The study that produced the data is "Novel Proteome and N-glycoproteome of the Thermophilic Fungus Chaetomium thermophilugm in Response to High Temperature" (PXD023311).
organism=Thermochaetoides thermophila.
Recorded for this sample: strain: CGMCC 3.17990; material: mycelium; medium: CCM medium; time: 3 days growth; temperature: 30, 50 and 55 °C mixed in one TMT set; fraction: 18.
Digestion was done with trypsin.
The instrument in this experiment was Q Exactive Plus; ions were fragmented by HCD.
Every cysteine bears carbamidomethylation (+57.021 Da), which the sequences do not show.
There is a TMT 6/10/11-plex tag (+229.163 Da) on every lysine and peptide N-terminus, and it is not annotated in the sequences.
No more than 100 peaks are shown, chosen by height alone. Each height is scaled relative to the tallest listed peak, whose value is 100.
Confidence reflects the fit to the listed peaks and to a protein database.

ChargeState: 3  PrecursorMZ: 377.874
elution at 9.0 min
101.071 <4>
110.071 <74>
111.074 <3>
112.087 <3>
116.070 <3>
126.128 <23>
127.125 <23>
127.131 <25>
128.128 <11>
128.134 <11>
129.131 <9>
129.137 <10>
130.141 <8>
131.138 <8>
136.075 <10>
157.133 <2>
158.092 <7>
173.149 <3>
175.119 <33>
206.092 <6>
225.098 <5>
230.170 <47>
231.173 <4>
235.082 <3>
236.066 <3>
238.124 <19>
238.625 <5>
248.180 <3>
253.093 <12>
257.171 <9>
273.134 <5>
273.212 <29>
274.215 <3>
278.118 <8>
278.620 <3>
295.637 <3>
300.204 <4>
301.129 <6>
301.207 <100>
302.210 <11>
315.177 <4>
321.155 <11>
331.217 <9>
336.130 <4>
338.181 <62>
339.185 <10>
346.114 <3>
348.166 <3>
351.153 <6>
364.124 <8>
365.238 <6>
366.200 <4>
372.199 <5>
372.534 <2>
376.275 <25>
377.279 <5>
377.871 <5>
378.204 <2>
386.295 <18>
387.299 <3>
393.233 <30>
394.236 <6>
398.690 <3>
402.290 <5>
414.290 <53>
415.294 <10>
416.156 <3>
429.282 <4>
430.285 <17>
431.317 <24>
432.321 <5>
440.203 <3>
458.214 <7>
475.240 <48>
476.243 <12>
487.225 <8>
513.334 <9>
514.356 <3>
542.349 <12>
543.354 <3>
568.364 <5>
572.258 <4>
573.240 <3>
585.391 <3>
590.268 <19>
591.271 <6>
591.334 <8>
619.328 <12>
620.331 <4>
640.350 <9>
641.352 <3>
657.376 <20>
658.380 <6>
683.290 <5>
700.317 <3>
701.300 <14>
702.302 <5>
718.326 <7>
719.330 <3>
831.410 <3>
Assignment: ALQDHYR, 99%
Mods: only the fixed ones
Cleavages seen: 6 of 6
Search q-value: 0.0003
From protein: Annexin (CTHT_0042110, G0SAF7)
Protein's organism: Chaetomium thermophilum
Measured neutral mass: 1130.600 Da
Labelled peaks:
175.12 → y1+
338.18 → y2+
475.24 → y3+
238.12 → y3++
590.27 → y4+
295.64 → y4++
718.33 → y5+
831.41 → y6+
301.21 → b1+
414.29 → b2+
542.35 → b3+
657.38 → b4+
158.09 → y1-NH3+
321.16 → y2-NH3+
458.21 → y3-NH3+
572.26 → y4-H2O+
573.24 → y4-NH3+
700.32 → y5-H2O+
701.30 → y5-NH3+
351.15 → y5-NH3++
640.35 → b4-NH3+
273.21 → a1+
386.30 → a2+
514.36 → a3+
372.20 → p-NH3+++
225.10 → int. DH-CO
253.09 → int. DH
273.13 → int. HY-CO
301.13 → int. HY
416.16 → int. DHY
101.07 → imm(Q)
110.07 → imm(H)
112.09 → imm(R-NH3)
136.08 → imm(Y)
230.17 → whole tag
126.13 → reporter ion
127.13 → reporter ion
127.13 → reporter ion
128.13 → reporter ion
128.13 → reporter ion
129.13 → reporter ion
129.14 → reporter ion
130.14 → reporter ion
131.14 → reporter ion
111.07 → imm(H) 13C
231.17 → whole tag 13C
238.63 → y3++ 13C
274.22 → a1+ 13C
302.21 → b1+ 13C
339.19 → y2+ 13C
372.53 → p-NH3+++ 13C
387.30 → a2+ 13C
415.29 → b2+ 13C
476.24 → y3+ 13C
543.35 → b3+ 13C
591.27 → y4+ 13C
641.35 → b4-NH3+ 13C
658.38 → b4+ 13C
702.30 → y5-NH3+ 13C
719.33 → y5+ 13C